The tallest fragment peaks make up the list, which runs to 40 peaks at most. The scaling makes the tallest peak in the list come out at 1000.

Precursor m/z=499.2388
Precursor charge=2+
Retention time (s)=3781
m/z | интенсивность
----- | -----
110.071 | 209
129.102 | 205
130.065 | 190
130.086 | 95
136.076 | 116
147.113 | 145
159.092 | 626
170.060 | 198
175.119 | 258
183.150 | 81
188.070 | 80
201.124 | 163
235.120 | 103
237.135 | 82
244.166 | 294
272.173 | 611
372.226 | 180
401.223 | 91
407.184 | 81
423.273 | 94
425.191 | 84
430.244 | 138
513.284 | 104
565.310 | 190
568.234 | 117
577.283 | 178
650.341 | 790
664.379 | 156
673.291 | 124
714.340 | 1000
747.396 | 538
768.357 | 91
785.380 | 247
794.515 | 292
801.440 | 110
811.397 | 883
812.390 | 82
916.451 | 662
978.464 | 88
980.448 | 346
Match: WPHM[+15.9949]WPK (very strong, 99%)
PTMs: oxidation on M4
Chemical formula: C49H64N12O9S
Theoretical neutral mass: 996.4640 Da
Precursor error: -0.9 ppm
Share of listed intensity explained: 53%
Observed mass: 996.463 Da
Order not shown by the fragments: none
Peaks accounted for:
ion	m/z
immonium H	110.071
y1-H2O	129.102
y1-NH3	130.086
y1	147.113
immonium W	159.092
y2	244.166
y3	430.244
y4-CH4SO	513.284
b4	568.234
y4	577.283
y5-CH4SO	650.341
y5	714.340
y6-CH4SO	747.396
y6	811.397

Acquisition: The peptides come from proteins digested with trypsin. Instrument for these spectra: Orbitrap Fusion Lumos.